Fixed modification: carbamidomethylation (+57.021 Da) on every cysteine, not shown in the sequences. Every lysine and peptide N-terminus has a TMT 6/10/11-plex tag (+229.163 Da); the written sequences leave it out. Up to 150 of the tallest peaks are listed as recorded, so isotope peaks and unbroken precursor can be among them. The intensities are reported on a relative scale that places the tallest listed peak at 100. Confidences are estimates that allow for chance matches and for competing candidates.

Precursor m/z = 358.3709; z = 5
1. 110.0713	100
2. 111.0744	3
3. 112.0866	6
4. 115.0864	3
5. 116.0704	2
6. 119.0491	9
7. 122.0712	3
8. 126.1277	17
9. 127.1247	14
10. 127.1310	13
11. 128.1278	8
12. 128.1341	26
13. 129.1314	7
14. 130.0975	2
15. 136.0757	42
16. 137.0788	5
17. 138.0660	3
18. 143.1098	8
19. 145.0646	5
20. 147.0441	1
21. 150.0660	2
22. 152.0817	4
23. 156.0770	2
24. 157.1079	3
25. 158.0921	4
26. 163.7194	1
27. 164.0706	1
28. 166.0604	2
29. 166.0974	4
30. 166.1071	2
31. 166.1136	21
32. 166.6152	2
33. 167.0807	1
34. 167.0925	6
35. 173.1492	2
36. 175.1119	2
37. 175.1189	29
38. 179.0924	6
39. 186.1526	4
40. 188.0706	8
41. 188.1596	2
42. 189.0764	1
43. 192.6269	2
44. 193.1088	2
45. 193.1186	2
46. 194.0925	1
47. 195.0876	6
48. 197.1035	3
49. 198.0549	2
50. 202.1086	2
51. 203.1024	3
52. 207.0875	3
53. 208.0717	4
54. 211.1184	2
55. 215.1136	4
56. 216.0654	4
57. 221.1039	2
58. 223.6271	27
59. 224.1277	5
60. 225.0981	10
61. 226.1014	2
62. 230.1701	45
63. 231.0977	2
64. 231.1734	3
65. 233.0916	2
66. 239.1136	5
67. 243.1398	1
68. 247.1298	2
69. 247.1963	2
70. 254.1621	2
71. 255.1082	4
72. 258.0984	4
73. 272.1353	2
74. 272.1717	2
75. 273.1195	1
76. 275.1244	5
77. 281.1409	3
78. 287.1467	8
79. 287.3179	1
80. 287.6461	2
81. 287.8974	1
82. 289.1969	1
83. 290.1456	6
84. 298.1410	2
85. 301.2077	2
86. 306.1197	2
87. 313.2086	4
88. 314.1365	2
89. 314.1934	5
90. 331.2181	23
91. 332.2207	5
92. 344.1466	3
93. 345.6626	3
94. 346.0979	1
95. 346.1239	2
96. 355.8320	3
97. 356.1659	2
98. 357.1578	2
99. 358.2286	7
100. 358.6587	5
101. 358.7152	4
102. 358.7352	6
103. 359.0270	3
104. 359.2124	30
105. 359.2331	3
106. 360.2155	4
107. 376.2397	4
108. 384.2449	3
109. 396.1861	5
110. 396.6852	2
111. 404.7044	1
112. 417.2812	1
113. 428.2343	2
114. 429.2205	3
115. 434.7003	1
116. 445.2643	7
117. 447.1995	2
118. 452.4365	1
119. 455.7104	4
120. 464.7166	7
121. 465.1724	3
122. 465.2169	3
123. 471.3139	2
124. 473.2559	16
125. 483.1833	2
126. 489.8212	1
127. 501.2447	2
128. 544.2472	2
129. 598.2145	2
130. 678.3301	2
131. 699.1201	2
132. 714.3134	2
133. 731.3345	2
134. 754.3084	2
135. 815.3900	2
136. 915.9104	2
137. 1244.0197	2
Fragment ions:
Imm-H: 110.0713
Imm-H isotope: 111.0744
Imm-R-NH3: 112.0866
tag reporter: 126.1277
tag reporter: 127.1247
tag reporter: 127.1310
tag reporter: 128.1278
tag reporter: 128.1341
tag reporter: 129.1314
Imm-Y: 136.0757
Imm-Y isotope: 137.0788
y1-H2O: 157.1079
y1-NH3: 158.0921
y2(2+): 166.1136
y2(2+) isotope: 166.6152
y1: 175.1189
int. SH-CO: 197.1035
int. TQ[+0.9840]-CO: 203.1024
int. SH-H2O: 207.0875
int. HT-CO: 211.1184
y3-NH3(2+): 215.1136
int. HT-H2O: 221.1039
y3(2+): 223.6271
y3(2+) isotope: 224.1277
int. SH: 225.0981
int. SH isotope: 226.1014
whole tag: 230.1701
int. TQ[+0.9840]: 231.0977
whole tag isotope: 231.1734
int. HT: 239.1136
int. HH-CO: 247.1298
y4-H2O(2+): 272.1353
int. HH: 275.1244
y4(2+): 281.1409
y2-H2O: 313.2086
y2-NH3: 314.1934
y2: 331.2181
y2 isotope: 332.2207
y5(2+): 345.6626
int. TQ[+0.9840]D: 346.1239
y8(3+): 355.8320
y8(3+) isotope: 356.1659
y6(2+): 396.1861
y6(2+) isotope: 396.6852
y3-H2O: 428.2343
y3-NH3: 429.2205
a2: 445.2643
y7-H2O(2+): 455.7104
y7(2+): 464.7166
y7(2+) isotope: 465.2169
b2: 473.2559
int. HTQ[+0.9840]D: 483.1833
y4-NH3: 544.2472
Suggested sequence: ENYSHHTQ[+0.9840]DDRR
Confidence: almost certain
Modified residues: deamidation on Q8; Formula: C70[13C]4H111N24[15N]O27; Calculated monoisotopic mass: 1786.8186 Da; Precursor mass error: -0.3 ppm; Bonds covered: 9 of 11; Protein match: TATA-binding protein-associated factor 2N (TAF15, Q92804); Taxon: Homo sapiens; Order not shown by the fragments: E1-N2, Y3-S4

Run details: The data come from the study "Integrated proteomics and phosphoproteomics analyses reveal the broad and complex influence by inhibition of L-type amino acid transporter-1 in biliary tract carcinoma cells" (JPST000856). The sample comes from Homo sapiens. Sample conditions: strain: HuCCT1; material: biliary tract cancer cells; extract: whole proteome. Enzyme: trypsin. The spectra were recorded on Q Exactive.